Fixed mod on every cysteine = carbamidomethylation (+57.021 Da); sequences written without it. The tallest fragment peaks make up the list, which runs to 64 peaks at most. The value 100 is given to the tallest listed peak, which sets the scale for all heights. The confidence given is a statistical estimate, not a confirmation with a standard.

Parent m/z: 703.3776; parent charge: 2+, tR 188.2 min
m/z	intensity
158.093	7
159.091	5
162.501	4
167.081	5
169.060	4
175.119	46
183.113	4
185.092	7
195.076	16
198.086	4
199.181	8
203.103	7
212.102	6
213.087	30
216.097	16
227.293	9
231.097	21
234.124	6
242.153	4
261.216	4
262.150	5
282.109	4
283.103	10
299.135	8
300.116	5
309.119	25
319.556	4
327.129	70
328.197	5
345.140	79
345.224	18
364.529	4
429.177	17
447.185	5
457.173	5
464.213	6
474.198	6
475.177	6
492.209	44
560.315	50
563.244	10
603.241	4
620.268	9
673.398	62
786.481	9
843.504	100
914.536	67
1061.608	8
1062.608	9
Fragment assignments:
ion	m/z
y1 +R	175.12
y3 +GL	345.22
y5 +SQ	560.32
y6 +L	673.40
y7 +I	786.48
y8 +G	843.50
y9 +A	914.54
y10 +F	1061.61
b2 +[+27.9949]-TT	231.10
b3 +N	345.14
b4 +F	492.21
b5 +A	563.24
b6 +G	620.27
y1-NH3	158.09
y3-NH3	328.20
b2-H2O	213.09
b3-H2O	327.13
b4-H2O	474.20
b4-NH3	475.18
b6-NH3	603.24
a2	203.10
a4	464.21
internal-TN-H2O	198.09
internal-TN	216.10
y10 isotope	1062.61
Suggested sequence: [+27.9949]-TTNFAGILSQGLR
Conf.: 0.85
Modified residues: formylation on the N-terminus | Formula: C61H100N18O20 | Calculated mass: 1404.7361 Da | Share of listed intensity explained: 80% | Bonds covered: 9 of 12 | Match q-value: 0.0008 | Protein match: Poly [ADP-ribose] polymerase 1 (Parp1, P11103) | Residues: 865-877 | Protein's organism: Mus musculus | Order not shown by the fragments: T1-T2, S9-Q10, G11-L12

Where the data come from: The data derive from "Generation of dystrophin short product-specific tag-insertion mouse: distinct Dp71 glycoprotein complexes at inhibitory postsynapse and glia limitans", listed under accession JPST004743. The biological source of the sample is Mus musculus. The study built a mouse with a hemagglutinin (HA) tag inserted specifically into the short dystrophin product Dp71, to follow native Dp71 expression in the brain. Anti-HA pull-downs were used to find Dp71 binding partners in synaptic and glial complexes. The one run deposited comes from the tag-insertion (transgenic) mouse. Proteolysis: trypsin. Fragmentation was carried out by HCD, with Q Exactive as the instrument.